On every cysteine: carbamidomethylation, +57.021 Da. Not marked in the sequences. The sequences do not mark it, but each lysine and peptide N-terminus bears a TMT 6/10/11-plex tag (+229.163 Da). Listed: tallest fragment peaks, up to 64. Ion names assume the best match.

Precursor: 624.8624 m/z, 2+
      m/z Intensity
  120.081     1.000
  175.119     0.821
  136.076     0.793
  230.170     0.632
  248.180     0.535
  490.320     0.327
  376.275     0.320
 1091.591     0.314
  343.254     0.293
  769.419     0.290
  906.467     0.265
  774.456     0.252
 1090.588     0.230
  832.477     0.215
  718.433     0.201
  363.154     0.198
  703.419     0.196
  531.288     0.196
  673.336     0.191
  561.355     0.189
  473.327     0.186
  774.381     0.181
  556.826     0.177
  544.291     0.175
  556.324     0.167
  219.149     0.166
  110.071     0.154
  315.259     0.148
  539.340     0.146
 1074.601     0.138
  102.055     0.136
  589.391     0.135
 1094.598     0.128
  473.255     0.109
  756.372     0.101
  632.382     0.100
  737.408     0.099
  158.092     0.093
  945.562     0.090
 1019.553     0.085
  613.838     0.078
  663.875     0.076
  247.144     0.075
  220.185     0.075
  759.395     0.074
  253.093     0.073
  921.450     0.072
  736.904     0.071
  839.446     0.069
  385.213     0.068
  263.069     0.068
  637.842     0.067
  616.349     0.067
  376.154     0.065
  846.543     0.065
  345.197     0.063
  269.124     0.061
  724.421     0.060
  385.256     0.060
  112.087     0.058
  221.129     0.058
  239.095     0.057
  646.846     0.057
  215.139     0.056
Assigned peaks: 175.12: y1 +R, 531.29: y4 +NLE, 759.40: y6 +VE, 906.47: y7 +F, 343.25: b1 +L, 490.32: b2 +F, 589.39: b3 +V, 718.43: b4 +E, 832.48: b5 +N, 945.56: b6 +L, 1074.60: b7 +E, 158.09: y1-NH3, 315.26: a1, 616.35: precursor-NH3++, 102.06: imm E, 112.09: imm R-NH3, 120.08: imm F, 230.17: tag ion
Proposed peptides:
1. LFVENLER	firm
Modifications: only the fixed ones
Elemental formula: C54[13C]4H94N13[15N]O16
Error: +2.1 ppm
Matched intensity: 42%
Cleavages seen: 7 of 7
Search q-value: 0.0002
Observed mass: 1247.710 Da
Probable co-eluting peptide: STTLAAIM(ox)DYANK, 3+, precursor 625.01. Ions: 376.28: y1, 561.36: y3, 632.38: b4, 703.42: b5, 724.42: y4, 774.46: b6, 839.45: y5

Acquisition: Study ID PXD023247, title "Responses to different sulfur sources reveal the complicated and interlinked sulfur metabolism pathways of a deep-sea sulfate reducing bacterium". The sample was obtained from Oceanidesulfovibrio marinus. Conditions of this sample: run type: fraction series; strain: CS1; material: cells. Proteolytic enzyme: trypsin. These are HCD spectra acquired on Q Exactive Plus.